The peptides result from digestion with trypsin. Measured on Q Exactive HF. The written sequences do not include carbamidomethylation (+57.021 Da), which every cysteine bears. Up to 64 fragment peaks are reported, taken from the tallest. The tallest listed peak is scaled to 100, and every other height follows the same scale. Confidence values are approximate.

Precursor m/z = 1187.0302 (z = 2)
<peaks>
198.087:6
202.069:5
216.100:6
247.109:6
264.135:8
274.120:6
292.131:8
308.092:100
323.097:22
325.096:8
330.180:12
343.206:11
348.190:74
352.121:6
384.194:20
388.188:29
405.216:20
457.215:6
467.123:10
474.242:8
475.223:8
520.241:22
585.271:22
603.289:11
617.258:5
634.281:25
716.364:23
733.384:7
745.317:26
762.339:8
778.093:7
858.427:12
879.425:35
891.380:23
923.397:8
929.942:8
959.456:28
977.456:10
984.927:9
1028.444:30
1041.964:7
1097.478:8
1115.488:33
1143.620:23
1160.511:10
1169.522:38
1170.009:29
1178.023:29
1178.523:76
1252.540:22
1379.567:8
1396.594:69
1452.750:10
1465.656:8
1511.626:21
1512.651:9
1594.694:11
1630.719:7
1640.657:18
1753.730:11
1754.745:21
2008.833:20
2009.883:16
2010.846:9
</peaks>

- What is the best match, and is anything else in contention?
  QYLSQLEDGSHSHEQNGDGSGK
ID confidence: confident

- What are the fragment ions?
  348.190 is y4; 520.241 is y6; 634.281 is y7; 762.339 is y8; 891.380 is y9; 1028.444 is y10; 1115.488 is y11; 1252.540 is y12; 1396.594 is y14; 1511.626 is y15; 1640.657 is y16; 1753.730 is y17; 984.927 is y19(2+); 292.131 is b2; 405.216 is b3; 733.384 is b6; 977.456 is b8; 1041.964 is b19(2+); 330.180 is y4-18; 617.258 is y7-17; 745.317 is y8-17; 1097.478 is y11-18; 1379.567 is y14-17; 274.120 is b2-18; 388.188 is b3-17; 474.242 is b4-18; 475.223 is b4-17; 603.289 is b5-17; 716.364 is b6-17; 959.456 is b8-18; 1465.656 is b13-17; 1594.694 is b14-17; 2008.833 is b18-17; 264.135 is a2; 1178.023 is p-18(2+); 1178.523 is p-17(2+); 198.087 is int SQ-18; 216.100 is int SQ; 1754.745 is y17 M+1

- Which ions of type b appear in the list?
  b2, b3, b6, b8 and b19.

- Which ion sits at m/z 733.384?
  The ion b6 gives the peak at m/z 733.384; it corresponds to the first 6 residues (QYLSQL), charge 1+.

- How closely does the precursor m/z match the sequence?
  m/z (calc) = 1187.0205; error = +8.1 ppm.

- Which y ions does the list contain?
  y4, y6, y7, y8, y9, y10, y11, y12, y14, y15, y16, y17 and y19.